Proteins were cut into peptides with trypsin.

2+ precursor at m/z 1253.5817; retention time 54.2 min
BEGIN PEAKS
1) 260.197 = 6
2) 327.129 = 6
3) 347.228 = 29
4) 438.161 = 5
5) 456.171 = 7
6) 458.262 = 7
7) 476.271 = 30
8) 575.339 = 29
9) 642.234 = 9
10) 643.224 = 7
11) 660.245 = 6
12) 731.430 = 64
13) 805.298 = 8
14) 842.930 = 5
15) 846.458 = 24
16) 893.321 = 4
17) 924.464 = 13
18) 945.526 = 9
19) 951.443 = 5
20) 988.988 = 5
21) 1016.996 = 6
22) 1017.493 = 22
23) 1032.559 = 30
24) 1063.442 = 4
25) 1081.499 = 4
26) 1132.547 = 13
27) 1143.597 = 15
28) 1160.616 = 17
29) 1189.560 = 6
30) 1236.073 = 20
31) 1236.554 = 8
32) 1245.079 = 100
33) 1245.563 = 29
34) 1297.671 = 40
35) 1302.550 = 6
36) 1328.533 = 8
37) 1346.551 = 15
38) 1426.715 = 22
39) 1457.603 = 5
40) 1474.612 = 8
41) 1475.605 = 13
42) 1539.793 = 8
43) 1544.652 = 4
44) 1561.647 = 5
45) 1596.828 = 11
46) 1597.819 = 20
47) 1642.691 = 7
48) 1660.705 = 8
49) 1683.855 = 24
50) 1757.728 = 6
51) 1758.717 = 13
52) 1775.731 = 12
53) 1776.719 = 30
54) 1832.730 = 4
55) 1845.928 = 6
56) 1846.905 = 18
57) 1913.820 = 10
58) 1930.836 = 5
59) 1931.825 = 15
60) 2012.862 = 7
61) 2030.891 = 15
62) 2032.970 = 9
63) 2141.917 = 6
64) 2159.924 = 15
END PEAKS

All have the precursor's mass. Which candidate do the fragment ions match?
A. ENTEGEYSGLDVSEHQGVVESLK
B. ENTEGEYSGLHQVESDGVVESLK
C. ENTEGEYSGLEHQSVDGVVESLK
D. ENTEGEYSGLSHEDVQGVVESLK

C
Matches (b and y ions) = 19 for A, 21 for B, 27 for C and 19 for D.

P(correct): 99%
Ions assigned:
ion	m/z
y2	260.197
b3-H2O	327.129
y3	347.228
b4-H2O	456.171
y4-H2O	458.262
y4	476.271
y5	575.339
b6-H2O	642.234
b6-NH3	643.224
b6	660.245
y7	731.430
b7-H2O	805.298
y8	846.458
b8-NH3	893.321
y9	945.526
y19^2	1016.996
y10	1032.559
y11-NH3	1143.597
y11	1160.616
precursor-NH3^2	1245.079
y12	1297.671
b12-H2O	1328.533
b12	1346.551
y13	1426.715
b13	1474.612
b13 iso1	1475.605
y14	1539.793
b14	1561.647
y15	1596.828
y15 iso1	1597.819
b15-H2O	1642.691
b15	1660.705
y16	1683.855
b16-H2O	1757.728
b16-NH3	1758.717
b16	1775.731
b17	1832.730
y17	1846.905
b18-H2O	1913.820
b18	1931.825
b19-H2O	2012.862
b19	2030.891
y19	2032.970
b20-H2O	2141.917
b20	2159.924